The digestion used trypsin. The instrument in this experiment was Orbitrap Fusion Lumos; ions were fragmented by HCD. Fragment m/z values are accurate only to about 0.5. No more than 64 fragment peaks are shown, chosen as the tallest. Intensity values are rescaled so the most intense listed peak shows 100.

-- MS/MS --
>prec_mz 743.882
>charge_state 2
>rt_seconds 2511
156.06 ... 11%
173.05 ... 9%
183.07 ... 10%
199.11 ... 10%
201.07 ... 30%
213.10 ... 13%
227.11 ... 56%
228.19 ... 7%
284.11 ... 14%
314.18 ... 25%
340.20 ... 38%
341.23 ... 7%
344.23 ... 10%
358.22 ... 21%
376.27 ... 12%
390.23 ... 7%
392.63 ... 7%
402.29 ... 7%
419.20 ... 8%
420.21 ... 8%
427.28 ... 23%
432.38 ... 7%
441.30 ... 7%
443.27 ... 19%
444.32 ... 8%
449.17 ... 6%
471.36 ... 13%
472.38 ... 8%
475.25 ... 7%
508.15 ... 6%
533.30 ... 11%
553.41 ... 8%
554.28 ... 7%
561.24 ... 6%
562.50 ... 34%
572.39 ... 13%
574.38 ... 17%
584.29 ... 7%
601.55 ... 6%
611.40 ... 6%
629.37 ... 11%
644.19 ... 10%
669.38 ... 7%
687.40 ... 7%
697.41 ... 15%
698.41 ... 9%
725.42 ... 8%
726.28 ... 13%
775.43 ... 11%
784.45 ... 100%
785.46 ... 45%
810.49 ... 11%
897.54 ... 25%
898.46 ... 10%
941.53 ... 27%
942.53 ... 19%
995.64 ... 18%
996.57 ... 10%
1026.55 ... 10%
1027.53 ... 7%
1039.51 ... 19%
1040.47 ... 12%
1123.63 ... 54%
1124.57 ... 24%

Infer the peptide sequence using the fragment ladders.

From precursor m/z 743.882 and charge 2+, the neutral mass comes to 1485.749 Da.

Reading the y ions from the C-terminus, with water plus a proton (19.018) as the start:
y1 156.06: +137.04 = H
y2 213.10: +57.04 = G
y3 314.18: +101.08 = T
y4 427.28: +113.10 = L/I
y5 574.38: +147.10 = F
y6 687.40: +113.02 = L/I
y7 784.45: +97.05 = P
y8 897.54: +113.09 = L/I
y9 1026.55: +129.01 = E
y10 1123.63: +97.08 = P
The last y ion falls 363.13 short of MH+, which corresponds to unidentified residues

That gives <gap 363.13>PELPLFLTGH; these steps do not settle the rest. Leu and Ile weigh the same, so both are written L.

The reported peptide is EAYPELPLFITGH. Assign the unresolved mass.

363.13 = EAY (calculated 363.143)
Peptide mass: 1485.750 Da (calculated).

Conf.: near certain, 99%
What each peak is: 156.06 -> y1, 173.05 -> a2, 183.07 -> b2-H2O, 201.07 -> b2, 213.10 -> y2, 314.18 -> y3, 344.23 -> y6^2, 427.28 -> y4, 443.27 -> b4-H2O, 553.41 -> y10-H2O^2, 562.50 -> y10^2, 572.39 -> b5-H2O, 574.38 -> y5, 669.38 -> y6-H2O, 687.40 -> y6, 784.45 -> y7, 785.46 -> y7 isotope, 897.54 -> y8, 898.46 -> y8 isotope, 1026.55 -> y9, 1027.53 -> y9 isotope, 1123.63 -> y10, 1124.57 -> y10 isotope